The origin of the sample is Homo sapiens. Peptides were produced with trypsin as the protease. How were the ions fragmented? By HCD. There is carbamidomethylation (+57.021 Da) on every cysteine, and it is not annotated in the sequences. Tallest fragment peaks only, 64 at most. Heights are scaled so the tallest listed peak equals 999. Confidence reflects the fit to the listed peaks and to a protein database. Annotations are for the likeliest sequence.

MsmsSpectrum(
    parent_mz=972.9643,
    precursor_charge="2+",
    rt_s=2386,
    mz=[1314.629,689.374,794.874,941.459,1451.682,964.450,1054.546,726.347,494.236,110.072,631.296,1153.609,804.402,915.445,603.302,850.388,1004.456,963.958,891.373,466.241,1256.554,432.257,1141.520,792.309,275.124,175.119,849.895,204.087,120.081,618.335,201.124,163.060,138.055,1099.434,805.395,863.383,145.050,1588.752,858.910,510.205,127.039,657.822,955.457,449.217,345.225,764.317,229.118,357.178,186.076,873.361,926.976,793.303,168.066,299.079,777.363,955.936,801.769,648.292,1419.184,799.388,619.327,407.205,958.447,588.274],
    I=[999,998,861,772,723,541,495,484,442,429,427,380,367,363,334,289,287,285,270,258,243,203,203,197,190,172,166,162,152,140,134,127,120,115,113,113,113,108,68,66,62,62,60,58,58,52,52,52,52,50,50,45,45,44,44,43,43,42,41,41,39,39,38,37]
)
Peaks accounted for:
- y1+ +R, 175.119
- y3+ +GL, 345.225
- y4+ +S, 432.257
- y5+ +W, 618.335
- y6+ +A, 689.374
- y7+ +D, 804.402
- y8+ +H, 941.459
- y9+ +I, 1054.546
- y10+ +V, 1153.609
- y14++, 858.910
- y15++ +L, 915.445
- b2+ +DL, 229.118
- b6+, 792.309
- b7+ +V, 891.373
- b8+ +I, 1004.456
- b9+ +H, 1141.520
- b10+ +D, 1256.554
- y14-H2O++, 849.895
- y14-NH3++, 850.388
- b7-H2O+, 873.361
- a2+, 201.124
- a6+, 764.317
- a7+, 863.383
- parent-H2O++, 963.958
- parent-NH3++, 964.450
- internal-HH, 275.124
- imm(H), 110.072
Shortlist:
1) DLQ[+0.9840]HHCVIHDAWSGLR (prob. 0.99)
Modifications: deamidation on Q3
Calculated mass: 1943.9061 Da
Bonds covered: 11 of 15
Measured neutral mass: 1943.914 Da